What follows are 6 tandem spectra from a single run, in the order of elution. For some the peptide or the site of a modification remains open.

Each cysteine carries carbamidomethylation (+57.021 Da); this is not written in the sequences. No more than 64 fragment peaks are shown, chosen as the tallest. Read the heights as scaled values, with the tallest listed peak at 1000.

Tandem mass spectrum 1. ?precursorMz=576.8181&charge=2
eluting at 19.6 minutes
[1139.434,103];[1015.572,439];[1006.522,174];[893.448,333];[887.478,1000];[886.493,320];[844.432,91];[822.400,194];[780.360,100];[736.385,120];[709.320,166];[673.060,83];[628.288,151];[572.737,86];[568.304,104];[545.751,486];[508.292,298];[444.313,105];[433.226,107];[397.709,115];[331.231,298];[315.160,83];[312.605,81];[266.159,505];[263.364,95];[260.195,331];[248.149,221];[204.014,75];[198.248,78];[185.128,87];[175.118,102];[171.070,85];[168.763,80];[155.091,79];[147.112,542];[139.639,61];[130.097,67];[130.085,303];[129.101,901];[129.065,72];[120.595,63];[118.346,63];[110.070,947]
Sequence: HKGQQ(deam)EIALK (65%); alternatively HKGQ(deam)QEIALK (30%)
Too few site-determining ions to place the modification firmly.
Protein match: Histidine ammonia-lyase (Fjoh_1109, A5FKY3); Protein positions: 243-252; Organism: Flavobacterium johnsoniae
Annotated peaks, assuming the first: 147.112: y1; 260.195: y2; 331.231: y3; 444.313: y4; 887.478: y8; 1015.572: y9; 508.292: y9²⁺; 266.159: b2; 709.320: b6; 822.400: b7; 893.448: b8; 1006.522: b9; 129.101: y1-H2O; 130.085: y1-NH3; 248.149: b2-H2O; 433.226: b4-H2O; 568.304: p-NH3²⁺; 185.128: int IA; 110.070: imm. H

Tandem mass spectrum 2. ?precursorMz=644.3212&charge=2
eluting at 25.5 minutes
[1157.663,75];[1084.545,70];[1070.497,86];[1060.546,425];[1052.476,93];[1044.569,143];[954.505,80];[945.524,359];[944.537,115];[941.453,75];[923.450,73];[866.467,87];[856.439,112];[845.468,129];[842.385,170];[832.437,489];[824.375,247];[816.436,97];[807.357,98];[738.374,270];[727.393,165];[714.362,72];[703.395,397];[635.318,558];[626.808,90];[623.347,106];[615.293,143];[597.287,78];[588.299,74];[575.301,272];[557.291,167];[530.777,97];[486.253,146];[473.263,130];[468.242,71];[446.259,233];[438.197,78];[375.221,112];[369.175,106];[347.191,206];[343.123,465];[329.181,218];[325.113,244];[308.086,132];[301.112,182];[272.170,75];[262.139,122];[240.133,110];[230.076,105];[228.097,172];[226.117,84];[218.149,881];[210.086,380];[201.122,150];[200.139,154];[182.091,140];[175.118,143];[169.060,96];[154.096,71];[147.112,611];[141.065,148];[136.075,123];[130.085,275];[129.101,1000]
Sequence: (ac)-ANDLEKEVEAK (85%); alternatively something unlisted (15%)
Precursor error: -5.9 ppm; Intensity explained: 71%; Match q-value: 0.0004; Protein match: Fused isobutyryl-CoA mutase (icmF, A5FHG1); Protein positions: 715-725; Organism: Flavobacterium johnsoniae
Annotated peaks: 147.112: y1; 218.149: y2; 347.191: y3; 446.259: y4; 575.301: y5; 703.395: y6; 832.437: y7; 945.524: y8; 473.263: y8²⁺; 1060.546: y9; 530.777: y9²⁺; 228.097: b2; 343.123: b3; 842.385: b7; 941.453: b8; 1070.497: b9; 129.101: y1-H2O; 130.085: y1-NH3; 200.139: y2-H2O; 201.122: y2-NH3; 329.181: y3-H2O; 557.291: y5-H2O; 210.086: b2-H2O; 325.113: b3-H2O; 438.197: b4-H2O; 824.375: b7-H2O; 923.450: b8-H2O; 1052.476: b9-H2O; 635.318: p-H2O²⁺; 230.076: int ND; 486.253: int DLEK

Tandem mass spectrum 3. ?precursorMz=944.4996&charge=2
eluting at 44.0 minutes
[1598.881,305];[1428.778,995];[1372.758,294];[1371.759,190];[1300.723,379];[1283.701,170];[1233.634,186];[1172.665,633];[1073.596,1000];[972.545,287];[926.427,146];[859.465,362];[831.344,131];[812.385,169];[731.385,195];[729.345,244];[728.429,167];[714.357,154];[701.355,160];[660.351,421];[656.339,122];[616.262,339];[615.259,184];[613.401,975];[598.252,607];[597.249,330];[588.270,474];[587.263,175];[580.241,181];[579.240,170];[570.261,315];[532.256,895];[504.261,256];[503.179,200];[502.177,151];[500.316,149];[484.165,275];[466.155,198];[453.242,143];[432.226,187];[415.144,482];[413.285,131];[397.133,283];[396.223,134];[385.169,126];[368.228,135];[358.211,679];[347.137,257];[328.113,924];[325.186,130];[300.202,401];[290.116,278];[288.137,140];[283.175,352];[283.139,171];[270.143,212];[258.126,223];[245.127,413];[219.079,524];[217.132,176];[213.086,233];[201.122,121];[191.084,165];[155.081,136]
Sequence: M(ox)AAGLGAQVTIMDLSLPR(me2) (90%)
Precursor error: -5.9 ppm; Intensity explained: 44%; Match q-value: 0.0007; Protein match: Alanine dehydrogenase (Fjoh_0022, A5FP13); Protein positions: 186-203; Organism: Flavobacterium johnsoniae
Annotated peaks: 300.202: y2; 413.285: y3; 500.316: y4; 613.401: y5; 728.429: y6; 859.465: y7; 972.545: y8; 1073.596: y9; 1172.665: y10; 1300.723: y11; 1371.759: y12; 1428.778: y13; 1598.881: y15; 219.079: b2; 290.116: b3; 347.137: b4; 283.175: y2-NH3; 1283.701: y11-NH3; 155.081: b2-CH4SO; 283.139: b4-CH4SO; 396.223: b5-CH4SO; 453.242: b6-CH4SO; 191.084: a2; 201.122: int VT; 1372.758: y12 13C

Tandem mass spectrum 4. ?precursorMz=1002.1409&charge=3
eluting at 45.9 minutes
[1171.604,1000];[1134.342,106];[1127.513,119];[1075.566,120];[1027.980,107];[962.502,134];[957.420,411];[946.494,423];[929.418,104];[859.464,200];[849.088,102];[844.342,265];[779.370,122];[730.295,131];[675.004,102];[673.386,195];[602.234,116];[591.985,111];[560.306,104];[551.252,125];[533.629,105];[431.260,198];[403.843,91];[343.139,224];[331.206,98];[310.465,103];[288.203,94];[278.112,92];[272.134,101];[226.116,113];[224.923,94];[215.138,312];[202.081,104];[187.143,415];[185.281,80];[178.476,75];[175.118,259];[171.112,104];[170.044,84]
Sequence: AFDMHQNLIGLSNYNDPQSWLEE(me)IR (85%); alternatively something unlisted (15%)
Precursor error: -5.9 ppm; Intensity explained: 56%; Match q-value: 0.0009; Protein match: L-serine dehydratase (Fjoh_4709, A5FAQ3); Protein positions: 244-268; Organism: Flavobacterium johnsoniae
Annotated peaks: 175.118: y1; 288.203: y2; 431.260: y3; 560.306: y4; 673.386: y5; 859.464: y6; 946.494: y7; 1171.604: y9; 602.234: b5; 730.295: b6; 844.342: b7; 957.420: b8; 171.112: int IG; 202.081: int SN; 226.116: int PQ; 278.112: int NY

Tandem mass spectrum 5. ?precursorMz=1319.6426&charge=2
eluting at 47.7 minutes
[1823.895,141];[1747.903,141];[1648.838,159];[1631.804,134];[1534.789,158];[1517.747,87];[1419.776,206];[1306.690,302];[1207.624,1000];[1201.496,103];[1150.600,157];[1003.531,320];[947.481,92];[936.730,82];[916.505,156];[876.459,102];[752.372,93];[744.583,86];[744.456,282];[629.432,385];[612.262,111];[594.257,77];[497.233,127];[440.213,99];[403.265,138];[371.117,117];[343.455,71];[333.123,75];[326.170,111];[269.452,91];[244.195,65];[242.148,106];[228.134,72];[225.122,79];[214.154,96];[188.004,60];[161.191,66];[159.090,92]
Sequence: QLTNGDFDVNDLVGFSGDDIIVTR(me2) (85%); alternatively something unlisted (15%)
Precursor error: -8.2 ppm; Intensity explained: 75%; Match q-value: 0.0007; Protein match: Peptidase S9, prolyl oligopeptidase active site domain protein (Fjoh_0636, A5FM97); Protein positions: 313-336; Organism: Flavobacterium johnsoniae
Annotated peaks: 403.265: y3; 629.432: y5; 744.456: y6; 916.505: y8; 1003.531: y9; 1150.600: y10; 1207.624: y11; 1306.690: y12; 1419.776: y13; 1534.789: y14; 1648.838: y15; 1747.903: y16; 242.148: b2; 1631.804: y15-NH3; 225.122: b2-NH3; 326.170: b3-NH3; 440.213: b4-NH3; 497.233: b5-NH3; 612.262: b6-NH3; 1201.496: b11-H2O; 214.154: a2

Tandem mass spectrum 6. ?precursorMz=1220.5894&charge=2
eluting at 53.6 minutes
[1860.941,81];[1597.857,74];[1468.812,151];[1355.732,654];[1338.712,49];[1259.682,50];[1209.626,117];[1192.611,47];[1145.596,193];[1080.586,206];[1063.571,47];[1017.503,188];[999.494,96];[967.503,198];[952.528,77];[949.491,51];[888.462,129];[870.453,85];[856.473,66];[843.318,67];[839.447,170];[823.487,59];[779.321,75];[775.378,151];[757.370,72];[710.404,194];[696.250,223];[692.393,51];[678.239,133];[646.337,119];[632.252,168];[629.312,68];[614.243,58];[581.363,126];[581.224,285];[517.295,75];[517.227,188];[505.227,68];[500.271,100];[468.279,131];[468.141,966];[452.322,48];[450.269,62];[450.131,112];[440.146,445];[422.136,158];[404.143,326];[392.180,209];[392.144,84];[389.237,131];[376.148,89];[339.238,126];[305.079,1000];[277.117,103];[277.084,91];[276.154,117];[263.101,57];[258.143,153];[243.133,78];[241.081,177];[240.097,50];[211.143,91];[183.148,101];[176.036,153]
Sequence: (fo)-M(ox)EYLDFELPIKELEEQLEK (90%)
Precursor error: -5.1 ppm; Intensity explained: 84%; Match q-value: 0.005; Protein match: Acetyl-coenzyme A carboxylase carboxyl transferase subunit alpha (accA, A5FNY7); Protein positions: 1-19; Organism: Flavobacterium johnsoniae
Annotated peaks: 276.154: y2; 389.237: y3; 517.295: y4; 646.337: y5; 775.378: y6; 888.462: y7; 1017.503: y8; 1145.596: y9; 1355.732: y11; 1468.812: y12; 1597.857: y13; 176.036: b1; 305.079: b2; 468.141: b3; 581.224: b4; 696.250: b5; 843.318: b6; 258.143: y2-H2O; 500.271: y4-NH3; 629.312: y5-NH3; 757.370: y6-H2O; 870.453: y7-H2O; 999.494: y8-H2O; 1338.712: y11-NH3; 241.081: b2-CH4SO; 404.143: b3-CH4SO; 450.131: b3-H2O; 517.227: b4-CH4SO; 632.252: b5-CH4SO; 678.239: b5-H2O; 779.321: b6-CH4SO; 277.084: a2; 440.146: a3; 183.148: int LP-CO; 211.143: int LP; 243.133: int EL; 263.101: int DF; 277.117: int FE; 339.238: int PIK; 392.144: int DFE; 392.180: int YLD; 452.322: int LPIK; 468.279: int PIKE; 505.227: int LDFE; 581.363: int PIKEL; 710.404: int PIKELE

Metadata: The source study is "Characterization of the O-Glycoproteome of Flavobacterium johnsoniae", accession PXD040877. Organism of origin: Flavobacterium johnsoniae UW101. Sample details: strain: UW101; material: soluble fraction; extract: SDS-PAGE gel bands, trypsin digest. Digestion was done with trypsin. Acquired on Orbitrap Fusion Lumos.